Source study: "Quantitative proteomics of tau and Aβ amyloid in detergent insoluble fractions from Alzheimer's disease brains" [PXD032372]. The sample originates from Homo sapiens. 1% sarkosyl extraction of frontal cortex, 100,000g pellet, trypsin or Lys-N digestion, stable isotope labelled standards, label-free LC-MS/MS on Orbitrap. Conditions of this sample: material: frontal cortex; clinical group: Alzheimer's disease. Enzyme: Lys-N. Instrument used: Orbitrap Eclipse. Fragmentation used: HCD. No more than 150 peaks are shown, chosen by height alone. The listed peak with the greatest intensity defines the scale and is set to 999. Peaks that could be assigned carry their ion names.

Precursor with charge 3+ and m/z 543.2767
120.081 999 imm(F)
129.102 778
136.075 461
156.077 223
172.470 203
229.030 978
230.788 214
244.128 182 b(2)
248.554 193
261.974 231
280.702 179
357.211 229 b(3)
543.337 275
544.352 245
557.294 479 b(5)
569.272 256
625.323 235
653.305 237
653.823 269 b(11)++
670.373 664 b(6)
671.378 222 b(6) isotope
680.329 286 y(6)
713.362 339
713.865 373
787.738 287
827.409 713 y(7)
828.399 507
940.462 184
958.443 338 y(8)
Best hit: KDLEALMFDRSFVG
ID confidence: 99%
Modifications: none
Molecular formula: C73H114N18O22S
Calculated monoisotopic mass: 1626.8076 Da
Backbone bonds with an ion: 7 of 13
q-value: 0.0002
Order not fixed by the main ion series: K1-D2, E4-A5, D9-S11, F12-G14